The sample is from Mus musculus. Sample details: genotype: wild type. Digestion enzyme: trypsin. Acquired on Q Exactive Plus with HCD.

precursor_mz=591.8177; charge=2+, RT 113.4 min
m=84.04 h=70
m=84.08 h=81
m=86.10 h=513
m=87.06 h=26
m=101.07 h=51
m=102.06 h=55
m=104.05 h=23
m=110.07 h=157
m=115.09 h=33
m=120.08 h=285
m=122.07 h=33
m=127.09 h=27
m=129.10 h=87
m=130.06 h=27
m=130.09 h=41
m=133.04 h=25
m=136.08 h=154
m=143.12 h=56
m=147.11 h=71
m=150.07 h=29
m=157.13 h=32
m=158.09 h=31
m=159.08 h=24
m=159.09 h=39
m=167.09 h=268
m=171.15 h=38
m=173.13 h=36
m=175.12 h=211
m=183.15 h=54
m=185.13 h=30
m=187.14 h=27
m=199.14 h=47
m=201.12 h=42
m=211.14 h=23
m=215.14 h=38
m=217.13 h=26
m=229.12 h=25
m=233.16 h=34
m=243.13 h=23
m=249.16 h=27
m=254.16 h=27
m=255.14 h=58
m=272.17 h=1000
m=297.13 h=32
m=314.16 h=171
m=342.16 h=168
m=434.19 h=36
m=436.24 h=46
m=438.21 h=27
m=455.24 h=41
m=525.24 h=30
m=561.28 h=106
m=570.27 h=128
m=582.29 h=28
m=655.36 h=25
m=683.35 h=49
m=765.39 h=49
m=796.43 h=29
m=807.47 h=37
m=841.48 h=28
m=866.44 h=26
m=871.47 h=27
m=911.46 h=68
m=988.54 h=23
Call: H[Carbamidomethyl]FLDIIDPR - possible, 45%; or [Carbamidomethyl]-HFLDIIDPR - possible, 45%
Source protein: Sideroflexin-5 (Sfxn5, Q925N0); Species: Mus musculus
Annotated peaks for the leading candidate: immonium L/I 86.10, immonium H 110.07, immonium F 120.08, y1-NH3 158.09, a1 167.09, y1 175.12, int(LD-CO) 201.12, int(LD) 229.12, y2-H2O 254.16, y2-NH3 255.14, y2 272.17, a2 314.16, b2 342.16, b3 455.24, b4 570.27, a5 655.36, b5 683.35, b6 796.43, y7 841.48, b7 911.46, y8 988.54